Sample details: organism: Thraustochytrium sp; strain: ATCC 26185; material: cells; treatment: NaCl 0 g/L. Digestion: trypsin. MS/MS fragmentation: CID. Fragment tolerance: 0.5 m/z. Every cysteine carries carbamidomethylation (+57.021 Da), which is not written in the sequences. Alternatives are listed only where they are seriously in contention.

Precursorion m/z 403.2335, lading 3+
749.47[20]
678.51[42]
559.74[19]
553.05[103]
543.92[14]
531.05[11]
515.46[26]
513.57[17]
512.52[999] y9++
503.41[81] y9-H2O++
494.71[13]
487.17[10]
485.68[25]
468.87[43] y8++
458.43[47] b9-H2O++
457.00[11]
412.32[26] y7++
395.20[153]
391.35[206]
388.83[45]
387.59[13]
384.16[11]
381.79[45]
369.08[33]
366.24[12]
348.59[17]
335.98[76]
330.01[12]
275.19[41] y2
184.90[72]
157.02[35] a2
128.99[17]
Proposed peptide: ALSIQAHPDKK (confident, 99%)
Theoretical neutral mass: 1206.6721 Da | Intensity explained: 55% | Backbone bonds with an ion: 4 of 10 | Measured neutral mass: 1206.679 Da | Stretches of unproven order: A1-L2, Q5-D9